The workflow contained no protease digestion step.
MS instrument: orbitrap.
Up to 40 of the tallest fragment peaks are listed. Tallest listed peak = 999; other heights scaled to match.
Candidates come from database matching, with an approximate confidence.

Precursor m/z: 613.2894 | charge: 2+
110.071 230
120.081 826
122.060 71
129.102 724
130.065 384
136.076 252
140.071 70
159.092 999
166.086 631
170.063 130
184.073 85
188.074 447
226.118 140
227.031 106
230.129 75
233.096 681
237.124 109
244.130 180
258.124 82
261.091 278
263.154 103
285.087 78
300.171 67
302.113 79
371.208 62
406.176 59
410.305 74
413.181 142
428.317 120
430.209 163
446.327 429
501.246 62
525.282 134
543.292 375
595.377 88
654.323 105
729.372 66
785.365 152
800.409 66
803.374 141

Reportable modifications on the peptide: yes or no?
No modifications to list.

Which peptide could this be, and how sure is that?
MEWDKIWAF - 0.99

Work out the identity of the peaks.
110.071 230 ?
120.081 826 imm. F
122.060 71 ?
129.102 724 ?
130.065 384 ?
136.076 252 ?
140.071 70 ?
159.092 999 imm. W
166.086 631 y1
170.063 130 ?
184.073 85 ?
188.074 447 ?
226.118 140 ?
227.031 106 ?
230.129 75 int. WA-CO
233.096 681 a2
237.124 109 y2
244.130 180 int. DK
258.124 82 int. WA
261.091 278 b2
263.154 103 ?
285.087 78 ?
300.171 67 int. IW
302.113 79 int. WD
371.208 62 int. IWA
406.176 59 ?
410.305 74 ?
413.181 142 ?
428.317 120 ?
430.209 163 int. WDK
446.327 429 ?
501.246 62 ?
525.282 134 ?
543.292 375 int. WDKI
595.377 88 ?
654.323 105 ?
729.372 66 ?
785.365 152 b6-H2O
800.409 66 ?
803.374 141 b6

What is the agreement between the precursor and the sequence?
The mass error is +0.4 ppm, as the calculated m/z is 613.2892.